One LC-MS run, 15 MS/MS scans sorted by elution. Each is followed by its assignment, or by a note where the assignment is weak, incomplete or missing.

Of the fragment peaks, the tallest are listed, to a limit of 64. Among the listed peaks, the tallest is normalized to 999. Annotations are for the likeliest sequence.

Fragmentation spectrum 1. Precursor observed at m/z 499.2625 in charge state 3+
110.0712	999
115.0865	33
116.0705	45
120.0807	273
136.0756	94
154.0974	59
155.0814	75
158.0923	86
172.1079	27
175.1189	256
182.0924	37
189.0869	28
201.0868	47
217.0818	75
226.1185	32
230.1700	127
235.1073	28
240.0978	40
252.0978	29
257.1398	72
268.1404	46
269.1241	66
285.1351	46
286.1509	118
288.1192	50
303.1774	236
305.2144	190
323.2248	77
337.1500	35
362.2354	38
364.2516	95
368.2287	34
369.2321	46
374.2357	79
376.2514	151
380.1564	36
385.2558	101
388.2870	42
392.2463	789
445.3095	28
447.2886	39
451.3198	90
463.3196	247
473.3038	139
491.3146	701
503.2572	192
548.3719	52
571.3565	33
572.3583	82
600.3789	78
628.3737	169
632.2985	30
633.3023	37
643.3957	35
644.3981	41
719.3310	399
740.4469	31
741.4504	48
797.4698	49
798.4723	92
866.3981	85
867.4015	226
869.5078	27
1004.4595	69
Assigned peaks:
175.12: y1
303.18: y2
503.26: y4
632.30: y5
719.33: y6
866.40: y7
392.25: b1
491.31: b2
628.37: b3
158.09: y1-NH3
286.15: y2-NH3
473.30: b2-H2O
364.25: a1
463.32: a2
600.38: a3
189.09: int(SE-CO)
201.09: int(EA)
217.08: int(SE)
235.11: int(FS)
257.14: int(HF-CO)
285.14: int(HF)
288.12: int(SEA)
110.07: imm(H)
120.08: imm(F)
305.21: intact tag
633.30: y5 13C
867.40: y7 13C
Candidates, best first:
* (+304.21)-SVHFSEAEQR as its M+2 isotope	very strong
PTMs: a TMTpro tag on the N-terminus | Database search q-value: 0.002

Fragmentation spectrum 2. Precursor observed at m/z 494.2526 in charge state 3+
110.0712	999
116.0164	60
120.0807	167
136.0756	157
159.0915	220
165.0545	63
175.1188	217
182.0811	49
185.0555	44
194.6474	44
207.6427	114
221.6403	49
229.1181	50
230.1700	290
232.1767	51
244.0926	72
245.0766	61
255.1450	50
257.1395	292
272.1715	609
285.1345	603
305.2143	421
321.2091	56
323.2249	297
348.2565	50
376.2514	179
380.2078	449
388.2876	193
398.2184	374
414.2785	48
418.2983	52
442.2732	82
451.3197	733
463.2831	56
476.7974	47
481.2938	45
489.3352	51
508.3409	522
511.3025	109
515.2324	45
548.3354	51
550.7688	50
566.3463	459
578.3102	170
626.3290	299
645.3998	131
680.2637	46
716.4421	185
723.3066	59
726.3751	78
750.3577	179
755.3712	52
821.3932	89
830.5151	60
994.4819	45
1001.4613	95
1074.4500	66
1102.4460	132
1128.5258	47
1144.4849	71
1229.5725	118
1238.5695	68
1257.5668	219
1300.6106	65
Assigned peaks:
451.32: y1
566.35: y2
726.38: y3
285.13: b2
398.22: b3
511.30: b4
626.33: b5
755.37: b6
548.34: y2-H2O
380.21: b3-H2O
257.14: a2
229.12: int(LD)
245.08: int(DE)
110.07: imm(H)
120.08: imm(F)
305.21: intact tag
Candidates, best first:
* HFILDEC(+57.02)DK(+304.21)	very strong
PTMs: carbamidomethylation on C7 and a TMTpro tag on K9 | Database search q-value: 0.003

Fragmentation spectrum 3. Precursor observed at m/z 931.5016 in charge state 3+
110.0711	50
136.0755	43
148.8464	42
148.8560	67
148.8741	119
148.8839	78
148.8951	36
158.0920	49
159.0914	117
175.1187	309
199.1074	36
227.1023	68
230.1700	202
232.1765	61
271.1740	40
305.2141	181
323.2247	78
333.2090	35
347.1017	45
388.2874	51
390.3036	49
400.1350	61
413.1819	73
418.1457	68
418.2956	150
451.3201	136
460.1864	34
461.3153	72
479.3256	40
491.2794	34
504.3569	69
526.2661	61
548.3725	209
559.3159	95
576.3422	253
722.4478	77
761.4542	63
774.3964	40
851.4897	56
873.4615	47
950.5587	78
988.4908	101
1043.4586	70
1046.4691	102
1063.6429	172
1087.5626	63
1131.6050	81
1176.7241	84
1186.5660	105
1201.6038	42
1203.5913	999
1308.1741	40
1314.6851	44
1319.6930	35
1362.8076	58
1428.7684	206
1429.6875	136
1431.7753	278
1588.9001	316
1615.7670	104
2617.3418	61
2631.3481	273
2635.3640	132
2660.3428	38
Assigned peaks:
175.12: y1
722.45: y3
851.49: y4
950.56: y5
1063.64: y6
1176.72: y7
1362.81: y8
1588.90: y10
461.32: b1
576.34: b2
1203.59: b8
1429.69: b10
1615.77: b11
158.09: y1-NH3
559.32: b2-NH3
1186.57: b8-NH3
199.11: int(PT)
227.10: int(PE)
413.18: int(PEW)
526.27: int(PEWI)
159.09: imm(W)
305.21: intact tag
Candidates, best first:
* (+304.21)-RDPTANEDPEWILVEK(+304.21)DR as its M+1 isotope	very strong
PTMs: a TMTpro tag on the N-terminus and a TMTpro tag on K16 | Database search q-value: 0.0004

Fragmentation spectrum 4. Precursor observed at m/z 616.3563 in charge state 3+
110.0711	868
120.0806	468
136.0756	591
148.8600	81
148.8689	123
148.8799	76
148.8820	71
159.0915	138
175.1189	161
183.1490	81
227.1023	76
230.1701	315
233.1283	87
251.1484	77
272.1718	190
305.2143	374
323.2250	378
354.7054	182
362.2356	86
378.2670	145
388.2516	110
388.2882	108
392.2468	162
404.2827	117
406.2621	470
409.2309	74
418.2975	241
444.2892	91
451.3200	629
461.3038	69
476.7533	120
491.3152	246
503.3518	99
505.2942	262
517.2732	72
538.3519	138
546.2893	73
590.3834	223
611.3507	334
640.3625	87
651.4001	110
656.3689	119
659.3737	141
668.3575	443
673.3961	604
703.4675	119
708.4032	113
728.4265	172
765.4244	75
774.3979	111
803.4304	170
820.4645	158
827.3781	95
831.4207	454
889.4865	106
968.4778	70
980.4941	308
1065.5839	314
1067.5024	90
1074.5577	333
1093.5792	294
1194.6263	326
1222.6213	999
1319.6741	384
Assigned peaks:
451.32: y1
651.40: y3
505.29: b2
668.36: b3
831.42: b4
968.48: b5
640.36: a3
803.43: a4
110.07: imm(H)
136.08: imm(Y)
305.21: intact tag
Candidates, best first:
* (+304.21)-AEYYHLLAEK(+304.21) as its M+2 isotope	strong
PTMs: a TMTpro tag on the N-terminus and a TMTpro tag on K10 | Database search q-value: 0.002

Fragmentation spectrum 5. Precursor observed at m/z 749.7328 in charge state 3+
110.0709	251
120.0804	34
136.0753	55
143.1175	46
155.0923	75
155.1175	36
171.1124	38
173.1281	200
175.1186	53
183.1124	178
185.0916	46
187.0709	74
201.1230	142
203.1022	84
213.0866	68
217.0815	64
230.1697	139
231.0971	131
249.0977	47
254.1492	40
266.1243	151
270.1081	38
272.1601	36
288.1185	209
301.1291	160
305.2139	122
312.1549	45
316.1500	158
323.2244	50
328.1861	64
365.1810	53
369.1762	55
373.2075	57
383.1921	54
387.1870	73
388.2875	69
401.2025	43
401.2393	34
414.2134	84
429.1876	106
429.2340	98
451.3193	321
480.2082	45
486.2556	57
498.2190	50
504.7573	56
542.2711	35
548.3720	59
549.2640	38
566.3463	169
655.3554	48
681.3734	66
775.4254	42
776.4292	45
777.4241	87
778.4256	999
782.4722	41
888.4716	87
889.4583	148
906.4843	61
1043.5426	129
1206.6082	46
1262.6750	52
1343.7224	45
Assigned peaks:
451.32: y1
566.35: y2
681.37: y3
778.43: y4
906.48: y5
1043.54: y6
1206.61: y7
201.12: b2
387.19: b4
888.47: y5-H2O
889.46: y5-NH3
183.11: b2-H2O
312.15: b3-H2O
369.18: b4-H2O
173.13: a2
143.12: int(GL-CO)
171.11: int(GL)
185.09: int(PD-CO)
187.07: int(EG)
203.10: int(TE-CO)
213.09: int(PD)
217.08: int(TD)
231.10: int(TE)
254.15: int(GLT-H2O)
266.12: int(HQ)
270.11: int(TEG-H2O)
272.16: int(GLT)
288.12: int(TEG)
301.13: int(YH)
316.15: int(TDV)
328.19: int(DVI)
401.20: int(TEGL)
414.21: int(LYH)
429.19: int(YHQ)
429.23: int(LTDV)
542.27: int(LYHQ)
110.07: imm(H)
136.08: imm(Y)
305.21: intact tag
Candidates, best first:
* VTEGLTDVILYHQPDDK(+304.21)	very strong
PTMs: a TMTpro tag on K17 | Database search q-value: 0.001

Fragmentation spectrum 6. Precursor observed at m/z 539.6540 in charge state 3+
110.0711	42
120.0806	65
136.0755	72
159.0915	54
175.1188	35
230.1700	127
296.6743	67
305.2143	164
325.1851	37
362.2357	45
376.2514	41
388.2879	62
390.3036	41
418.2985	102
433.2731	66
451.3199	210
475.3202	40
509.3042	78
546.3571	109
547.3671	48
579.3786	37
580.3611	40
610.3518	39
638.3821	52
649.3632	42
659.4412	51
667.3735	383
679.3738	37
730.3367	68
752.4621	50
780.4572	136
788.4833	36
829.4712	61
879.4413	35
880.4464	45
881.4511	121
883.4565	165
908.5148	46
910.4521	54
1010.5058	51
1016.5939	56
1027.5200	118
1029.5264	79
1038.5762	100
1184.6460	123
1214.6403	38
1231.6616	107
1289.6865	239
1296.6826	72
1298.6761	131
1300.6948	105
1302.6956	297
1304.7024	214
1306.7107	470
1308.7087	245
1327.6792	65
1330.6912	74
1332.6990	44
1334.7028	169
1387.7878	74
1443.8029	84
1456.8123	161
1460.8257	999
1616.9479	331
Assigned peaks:
451.32: y1
579.38: y2
829.47: y4
418.30: b1
546.36: b2
659.44: b3
788.48: b4
1038.58: b6
390.30: a1
1616.95: prec
305.21: intact tag
Candidates, best first:
* (+304.21)-LQLEIDQK(+304.21) + a sodium ion in place of a proton (+21.982 Da) (site open)	weak

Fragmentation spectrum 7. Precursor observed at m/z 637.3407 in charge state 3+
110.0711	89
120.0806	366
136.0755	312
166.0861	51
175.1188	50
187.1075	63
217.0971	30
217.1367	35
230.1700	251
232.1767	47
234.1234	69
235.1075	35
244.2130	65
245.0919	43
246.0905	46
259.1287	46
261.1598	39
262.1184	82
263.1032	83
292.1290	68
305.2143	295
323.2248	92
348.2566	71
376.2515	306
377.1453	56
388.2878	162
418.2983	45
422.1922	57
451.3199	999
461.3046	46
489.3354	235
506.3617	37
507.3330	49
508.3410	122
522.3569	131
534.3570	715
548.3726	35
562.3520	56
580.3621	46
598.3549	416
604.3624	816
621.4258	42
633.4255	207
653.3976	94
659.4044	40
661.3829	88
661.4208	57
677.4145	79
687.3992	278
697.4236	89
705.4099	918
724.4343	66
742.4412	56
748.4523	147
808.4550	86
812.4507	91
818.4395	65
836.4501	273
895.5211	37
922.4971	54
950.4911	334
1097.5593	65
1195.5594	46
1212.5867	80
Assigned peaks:
451.32: y1
598.35: y2
697.42: y3
812.45: y4
376.25: b1
489.34: b2
604.36: b3
705.41: b4
836.45: b5
950.49: b6
1097.56: b7
1212.59: b8
534.36: y2-CH4SO
633.43: y3-CH4SO
748.45: y4-CH4SO
895.52: y5-CH4SO
687.40: b4-H2O
818.44: b5-H2O
1195.56: b8-NH3
348.26: a1
677.41: a4
808.46: a5
922.50: a6
234.12: int(NF-CO)
235.11: int(FD-CO)
246.09: int(MN)
262.12: int(NF)
263.10: int(FD)
377.15: int(NFD)
120.08: imm(F)
305.21: intact tag
Candidates, best first:
* (+304.21)-ALDTMNFDVM(+15.99)K(+304.21) as its M+1 isotope	very strong
PTMs: a TMTpro tag on the N-terminus, oxidation on M10 and a TMTpro tag on K11 | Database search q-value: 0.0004

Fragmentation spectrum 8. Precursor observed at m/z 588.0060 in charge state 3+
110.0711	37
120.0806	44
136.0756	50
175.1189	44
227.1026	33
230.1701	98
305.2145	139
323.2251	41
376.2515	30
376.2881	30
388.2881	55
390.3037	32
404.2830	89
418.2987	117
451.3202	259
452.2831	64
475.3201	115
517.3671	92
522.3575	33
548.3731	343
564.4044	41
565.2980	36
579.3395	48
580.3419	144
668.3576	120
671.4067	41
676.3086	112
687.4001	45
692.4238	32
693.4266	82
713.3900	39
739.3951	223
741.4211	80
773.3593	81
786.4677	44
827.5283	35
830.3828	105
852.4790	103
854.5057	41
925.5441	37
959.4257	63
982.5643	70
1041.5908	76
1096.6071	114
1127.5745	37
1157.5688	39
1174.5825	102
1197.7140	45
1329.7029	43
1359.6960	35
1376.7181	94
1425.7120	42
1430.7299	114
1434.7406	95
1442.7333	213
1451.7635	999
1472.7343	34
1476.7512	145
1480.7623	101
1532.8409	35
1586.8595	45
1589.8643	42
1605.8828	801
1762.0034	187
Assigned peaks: none made
Candidates, best first: unassigned

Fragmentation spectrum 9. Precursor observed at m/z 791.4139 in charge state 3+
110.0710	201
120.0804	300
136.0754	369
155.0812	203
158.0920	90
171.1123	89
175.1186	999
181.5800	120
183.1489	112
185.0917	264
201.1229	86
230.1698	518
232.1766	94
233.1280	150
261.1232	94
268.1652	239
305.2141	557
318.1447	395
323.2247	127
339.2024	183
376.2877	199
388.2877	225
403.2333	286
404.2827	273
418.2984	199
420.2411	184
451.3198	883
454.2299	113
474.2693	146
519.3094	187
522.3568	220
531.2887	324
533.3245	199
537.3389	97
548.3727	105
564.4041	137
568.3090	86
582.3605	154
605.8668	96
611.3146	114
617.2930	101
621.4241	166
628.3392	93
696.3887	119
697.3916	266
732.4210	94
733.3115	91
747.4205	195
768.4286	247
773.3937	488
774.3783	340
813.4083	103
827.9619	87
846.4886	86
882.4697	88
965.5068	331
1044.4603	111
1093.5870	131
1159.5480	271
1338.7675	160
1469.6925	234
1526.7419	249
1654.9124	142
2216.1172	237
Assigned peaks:
451.32: y1
582.36: y2
697.39: y3
1526.74: y11
813.41: y12 2+
404.28: b1
519.31: b2
747.42: b4
846.49: b5
376.29: a1
305.21: intact tag
Candidates, best first:
* (+304.21)-VDIDVPDVNVEGPDMK(+304.21) and a sodium ion in place of a proton (+21.982 Da), position not fixed by the fragments	weak

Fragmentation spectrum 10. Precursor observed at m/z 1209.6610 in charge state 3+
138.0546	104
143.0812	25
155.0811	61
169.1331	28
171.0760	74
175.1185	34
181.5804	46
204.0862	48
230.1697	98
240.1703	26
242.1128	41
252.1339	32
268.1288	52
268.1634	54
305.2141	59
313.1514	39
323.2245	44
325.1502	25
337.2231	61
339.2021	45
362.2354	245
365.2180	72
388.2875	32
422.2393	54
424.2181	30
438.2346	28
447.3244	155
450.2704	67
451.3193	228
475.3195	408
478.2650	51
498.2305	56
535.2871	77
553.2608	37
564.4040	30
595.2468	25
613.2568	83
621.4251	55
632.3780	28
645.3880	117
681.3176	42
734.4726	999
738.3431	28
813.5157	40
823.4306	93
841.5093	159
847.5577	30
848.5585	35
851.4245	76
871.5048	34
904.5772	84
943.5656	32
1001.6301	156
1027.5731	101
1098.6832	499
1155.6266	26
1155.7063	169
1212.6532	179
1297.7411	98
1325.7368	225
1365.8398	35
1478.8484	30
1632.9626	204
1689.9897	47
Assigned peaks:
451.32: y1
564.40: y2
621.43: y3
734.47: y4
847.56: y5
904.58: y6
1001.63: y7
1098.68: y8
1155.71: y9
1365.84: y11
1632.96: y14
1689.99: y15
362.24: b1
475.32: b2
645.39: b4
841.51: b6
1027.57: b8
1155.63: b9
1212.65: b10
1325.74: b11
447.32: a2
813.52: a6
1297.74: a11
143.08: int(AA)
155.08: int(GP)
171.08: int(P(+15.99)G)
242.11: int(P(+15.99)GA)
252.13: int(GPP)
268.13: int(P(+15.99)GP)
268.16: int(GPL)
313.15: int(P(+15.99)GAA)
325.15: int(GPP(+15.99)G)
365.22: int(PLGP)
424.22: int(P(+15.99)GPVG)
438.23: int(P(+15.99)GPLG)
478.27: int(PP(+15.99)GPL)
498.23: int(P(+15.99)GAAGQ)
535.29: int(PP(+15.99)GPLG)
553.26: int(P(+15.99)GPVGE)
305.21: intact tag
Candidates, best first:
* (+304.21)-GIP(+15.99)GPVGEQGLP(+15.99)GAAGQDGPP(+15.99)GPLGPPGLP(+15.99)GLK(+304.21)	moderate

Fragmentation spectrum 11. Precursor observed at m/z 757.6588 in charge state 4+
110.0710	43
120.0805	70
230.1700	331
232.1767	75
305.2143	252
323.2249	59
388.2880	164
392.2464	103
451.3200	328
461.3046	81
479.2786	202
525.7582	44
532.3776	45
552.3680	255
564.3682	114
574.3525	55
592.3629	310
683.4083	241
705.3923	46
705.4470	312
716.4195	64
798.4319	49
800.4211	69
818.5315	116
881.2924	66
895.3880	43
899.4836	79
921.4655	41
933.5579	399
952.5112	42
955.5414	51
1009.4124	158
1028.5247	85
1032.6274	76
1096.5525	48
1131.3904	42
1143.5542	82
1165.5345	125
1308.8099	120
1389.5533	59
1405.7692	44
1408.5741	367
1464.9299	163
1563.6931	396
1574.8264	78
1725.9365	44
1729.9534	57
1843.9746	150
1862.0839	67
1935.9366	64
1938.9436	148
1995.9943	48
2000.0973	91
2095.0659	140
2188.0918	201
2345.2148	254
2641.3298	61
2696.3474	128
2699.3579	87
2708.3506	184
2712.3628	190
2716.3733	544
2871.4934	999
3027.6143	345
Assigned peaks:
451.32: y1
552.37: y2
683.41: y3
798.43: y4
899.48: y5
1028.52: y6
1143.55: y7
1563.69: y10
1995.99: y11
2095.07: y12
392.25: b1
479.28: b2
592.36: b3
705.45: b4
818.53: b5
933.56: b6
1032.63: b7
1464.93: b8
2000.10: b12
2345.21: b15
1096.55: y13-H2O 2+
574.35: b3-H2O
564.37: a3
3027.61: prec
532.38: int(VK(+304.21))
305.21: intact tag
Candidates, best first:
* (+304.21)-SSILLDVK(+304.21)PWDDETDMTK(+304.21) with a sodium ion in place of a proton (+21.982 Da); the site is not settled	strong

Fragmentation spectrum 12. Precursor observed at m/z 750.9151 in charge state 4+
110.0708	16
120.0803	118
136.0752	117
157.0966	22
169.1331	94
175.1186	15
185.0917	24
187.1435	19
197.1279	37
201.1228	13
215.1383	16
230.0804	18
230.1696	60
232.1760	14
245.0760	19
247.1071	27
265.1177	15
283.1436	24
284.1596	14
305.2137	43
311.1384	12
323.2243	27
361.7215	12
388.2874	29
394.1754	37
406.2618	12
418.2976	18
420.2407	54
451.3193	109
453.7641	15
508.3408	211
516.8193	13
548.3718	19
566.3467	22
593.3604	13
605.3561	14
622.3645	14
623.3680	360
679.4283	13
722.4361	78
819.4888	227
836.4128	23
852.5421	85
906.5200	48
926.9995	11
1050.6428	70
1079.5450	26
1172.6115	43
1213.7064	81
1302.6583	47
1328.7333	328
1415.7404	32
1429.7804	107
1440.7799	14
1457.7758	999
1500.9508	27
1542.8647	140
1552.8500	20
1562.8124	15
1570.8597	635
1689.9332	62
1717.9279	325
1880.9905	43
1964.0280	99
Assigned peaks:
451.32: y1
508.34: y2
623.37: y3
722.44: y4
361.72: y4 2+
819.49: y5
906.52: y6
453.76: y6 2+
420.24: b1
852.54: b2
1050.64: b4
1213.71: b5
1328.73: b6
1457.78: b7
1570.86: b8
1717.93: b9
1880.99: b10
605.36: y3-H2O
516.82: b4-H2O 2+
1552.85: b8-H2O
1964.03: b11-H2O
1429.78: a7
1542.86: a8
1689.93: a9
157.10: int(SP-CO)
169.13: int(PV-CO)
185.09: int(SP)
187.14: int(TL-CO)
197.13: int(PV)
201.12: int(LS)
215.14: int(TL)
245.08: int(DE)
247.11: int(TY-H2O)
265.12: int(TY)
283.14: int(FY-CO)
284.16: int(SPV)
311.14: int(FY)
120.08: imm(F)
136.08: imm(Y)
305.21: intact tag
Candidates, best first:
* (+304.21)-DK(+304.21)PTYDEIFYTLSPVN(+0.98)GK(+304.21)	very strong
PTMs: a TMTpro tag on the N-terminus, a TMTpro tag on K2, deamidation on N16 and a TMTpro tag on K18 | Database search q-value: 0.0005

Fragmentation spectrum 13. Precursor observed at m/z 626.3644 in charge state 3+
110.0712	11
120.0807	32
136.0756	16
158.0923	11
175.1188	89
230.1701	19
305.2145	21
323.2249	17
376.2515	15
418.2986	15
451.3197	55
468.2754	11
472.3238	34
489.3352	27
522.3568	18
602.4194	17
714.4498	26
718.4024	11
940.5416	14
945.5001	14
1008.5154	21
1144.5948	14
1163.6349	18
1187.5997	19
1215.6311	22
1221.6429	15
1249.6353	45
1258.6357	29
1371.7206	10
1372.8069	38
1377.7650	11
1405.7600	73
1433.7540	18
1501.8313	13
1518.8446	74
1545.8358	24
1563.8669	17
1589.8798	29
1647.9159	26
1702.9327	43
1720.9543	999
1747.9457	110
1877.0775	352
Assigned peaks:
175.12: y1
472.32: y4
714.45: y6
1501.83: y15
376.25: b1
489.34: b2
602.42: b3
1163.63: b10
1405.76: b12
1518.84: b13
1589.88: b14
158.09: y1-NH3
945.50: y8-NH3
1187.60: y12-NH3
1258.64: y13-NH3
1371.72: y14-NH3
1377.77: a12
1877.08: prec
305.21: intact tag
Candidates, best first:
* (+304.21)-ALIAGGGAPEIELALR plus a sodium ion in place of a proton (+21.982 Da), site not determined	strong

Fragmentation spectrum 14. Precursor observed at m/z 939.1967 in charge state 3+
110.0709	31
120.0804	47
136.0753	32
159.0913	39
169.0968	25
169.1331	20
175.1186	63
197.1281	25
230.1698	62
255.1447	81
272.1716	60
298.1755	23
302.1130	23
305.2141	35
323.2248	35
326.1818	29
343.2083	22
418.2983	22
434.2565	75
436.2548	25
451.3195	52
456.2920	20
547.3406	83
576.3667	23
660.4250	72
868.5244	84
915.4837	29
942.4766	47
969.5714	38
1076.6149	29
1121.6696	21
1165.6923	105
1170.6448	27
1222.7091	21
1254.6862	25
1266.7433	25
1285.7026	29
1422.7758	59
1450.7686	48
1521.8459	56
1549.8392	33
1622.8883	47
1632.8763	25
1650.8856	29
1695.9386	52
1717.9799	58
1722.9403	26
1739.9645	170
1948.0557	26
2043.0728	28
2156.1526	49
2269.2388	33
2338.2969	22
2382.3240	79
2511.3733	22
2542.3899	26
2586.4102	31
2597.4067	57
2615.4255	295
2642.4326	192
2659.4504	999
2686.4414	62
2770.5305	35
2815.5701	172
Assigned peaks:
175.12: y1
272.17: y2
343.21: y3
456.29: y4
868.52: y8
969.57: y9
1165.69: y11
1266.74: y12
1717.98: y17
2043.07: y20
2156.15: y21
2269.24: y22
2382.32: y23
434.26: b1
547.34: b2
660.43: b3
1450.77: b11
1549.84: b12
1650.89: b13
1948.06: b16
255.14: y2-NH3
326.18: y3-NH3
1632.88: b13-H2O
1422.78: a11
1521.85: a12
1622.89: a13
2815.57: prec
298.18: int(VTP)
305.21: intact tag
Candidates, best first:
* (+304.21)-ELILSSEPSPAVTPVTPTTLIAPR with a sodium ion in place of a proton (+21.982 Da) (unlocalised)	strong

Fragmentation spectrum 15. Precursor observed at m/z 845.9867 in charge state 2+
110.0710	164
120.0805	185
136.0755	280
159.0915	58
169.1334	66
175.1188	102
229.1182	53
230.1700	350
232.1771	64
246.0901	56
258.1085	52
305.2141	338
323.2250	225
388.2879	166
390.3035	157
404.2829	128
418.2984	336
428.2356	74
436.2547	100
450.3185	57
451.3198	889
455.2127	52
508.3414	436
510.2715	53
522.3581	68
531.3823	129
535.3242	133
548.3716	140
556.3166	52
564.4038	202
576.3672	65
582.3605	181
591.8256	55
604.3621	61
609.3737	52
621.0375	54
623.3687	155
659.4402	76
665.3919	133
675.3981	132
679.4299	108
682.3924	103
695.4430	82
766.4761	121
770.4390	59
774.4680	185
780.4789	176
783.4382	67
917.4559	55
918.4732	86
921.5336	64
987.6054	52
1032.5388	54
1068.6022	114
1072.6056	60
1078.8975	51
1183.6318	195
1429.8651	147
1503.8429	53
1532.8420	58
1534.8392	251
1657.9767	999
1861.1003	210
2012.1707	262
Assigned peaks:
451.32: y1
508.34: y2
623.37: y3
770.44: y4
1032.54: y6
418.30: b1
531.38: b2
659.44: b3
774.47: b4
921.53: b5
1068.60: b6
1183.63: b7
390.30: a1
120.08: imm(F)
305.21: intact tag
Candidates, best first:
* (+304.21)-LLQDFFN(+0.98)GK(+304.21)	very strong
PTMs: a TMTpro tag on the N-terminus, deamidation on N7 and a TMTpro tag on K9 | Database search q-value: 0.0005

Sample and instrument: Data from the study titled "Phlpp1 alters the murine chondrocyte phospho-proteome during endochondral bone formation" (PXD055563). The origin of the sample is Mus musculus. Proteins were digested with trypsin. Spectra from Orbitrap Fusion Lumos.